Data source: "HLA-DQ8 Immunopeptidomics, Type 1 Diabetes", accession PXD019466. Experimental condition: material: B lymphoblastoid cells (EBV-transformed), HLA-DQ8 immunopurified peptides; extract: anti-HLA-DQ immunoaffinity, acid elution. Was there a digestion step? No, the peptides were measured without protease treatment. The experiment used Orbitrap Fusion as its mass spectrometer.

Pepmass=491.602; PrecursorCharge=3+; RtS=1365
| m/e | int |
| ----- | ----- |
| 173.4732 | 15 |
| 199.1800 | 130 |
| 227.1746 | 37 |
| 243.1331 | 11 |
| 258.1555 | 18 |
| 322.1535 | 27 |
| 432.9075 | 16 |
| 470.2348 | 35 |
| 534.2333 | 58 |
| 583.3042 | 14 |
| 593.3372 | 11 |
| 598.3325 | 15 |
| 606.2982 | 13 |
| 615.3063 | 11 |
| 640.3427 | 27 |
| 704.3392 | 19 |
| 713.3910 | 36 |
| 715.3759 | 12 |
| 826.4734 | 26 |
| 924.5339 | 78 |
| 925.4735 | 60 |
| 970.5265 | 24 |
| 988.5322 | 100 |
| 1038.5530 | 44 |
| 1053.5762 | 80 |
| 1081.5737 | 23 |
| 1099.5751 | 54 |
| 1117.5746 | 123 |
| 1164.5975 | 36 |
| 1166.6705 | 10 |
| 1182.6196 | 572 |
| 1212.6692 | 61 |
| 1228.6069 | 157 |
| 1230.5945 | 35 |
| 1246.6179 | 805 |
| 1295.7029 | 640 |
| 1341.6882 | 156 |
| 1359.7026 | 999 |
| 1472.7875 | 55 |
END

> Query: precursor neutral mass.
With 1.00728 as the proton mass, (m/z − 1.00728) × 3 = 1471.784 Da.

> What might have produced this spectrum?
  ILEEKRAVPDRM[Oxidation], almost certain, 99%

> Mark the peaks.
a2	199.1800
b2	227.1746
LE internal	243.1331
y2-CH4SO	258.1555
y2	322.1535
y4-CH4SO	470.2348
y4	534.2333
y6-CH4SO	640.3427
y6	704.3392
y8-CH4SO	924.5339
y8-H2O	970.5265
y8	988.5322
y9-CH4SO	1053.5762
y9-H2O	1099.5751
y9	1117.5746
y10-CH4SO	1182.6196
y10-H2O	1228.6069
y10	1246.6179
y11-CH4SO	1295.7029
y11-H2O	1341.6882
y11	1359.7026
p	1472.7875

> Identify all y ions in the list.
y2, y4, y6, y8, y9, y10 and y11.